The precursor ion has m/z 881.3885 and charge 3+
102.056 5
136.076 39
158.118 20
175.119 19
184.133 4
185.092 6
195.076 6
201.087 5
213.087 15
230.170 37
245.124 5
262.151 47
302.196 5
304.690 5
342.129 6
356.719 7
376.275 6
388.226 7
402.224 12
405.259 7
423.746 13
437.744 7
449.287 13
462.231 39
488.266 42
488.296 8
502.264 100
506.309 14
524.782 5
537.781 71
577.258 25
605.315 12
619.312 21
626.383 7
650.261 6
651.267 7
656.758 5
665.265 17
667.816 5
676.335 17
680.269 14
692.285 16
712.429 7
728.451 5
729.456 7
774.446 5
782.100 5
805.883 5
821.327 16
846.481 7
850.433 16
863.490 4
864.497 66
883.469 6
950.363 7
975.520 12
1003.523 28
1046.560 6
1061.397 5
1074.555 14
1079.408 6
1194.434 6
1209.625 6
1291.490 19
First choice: (tmt)-RASVC(cam)AEAYNPDEEEDDAESR, 0.99
Modifications: a TMT 6/10/11-plex tag on the N-terminus and carbamidomethylation on C5; Precursor error: +1.3 ppm; Protein match: cAMP-dependent protein kinase type II-beta regulatory subunit (Prkar2b, P31324); Organism: Mus musculus; Observed mass: 2641.144 Da
Ion assignments: immonium E 102.056; immonium Y 136.076; y1 175.119; int PD-CO 185.092; int AE 201.087; int PD 213.087; cleaved tag 230.170; y2-NH3 245.124; y2 262.151; int PDE 342.129; b5++ 402.224; b6++ 437.744; y4 462.231; b7++ 502.264; b8++ 537.781; y5 577.258; b9++ 619.312; b4-NH3 626.383; b10-NH3++ 667.816; b10++ 676.335; y6 692.285; y7 821.327; y8 950.363; a7 975.520; b7 1003.523; a8 1046.560; y9-H2O 1061.397; b8 1074.555; y9 1079.408; y10 1194.434; y11 1291.490

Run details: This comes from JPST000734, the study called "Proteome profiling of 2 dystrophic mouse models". Species sampled: Mus musculus. The sample: strain: C57BL/6 background; material: tibialis anterior muscle; health: mixed: healthy and Duchenne muscular dystrophy models; time: 16 weeks of age; multiplexed genotypes: wild type, mdx, mdx52 (3 mice each); fraction: IEF fraction 16. Digested with trypsin. Fragmentation: HCD; instrument: Q Exactive.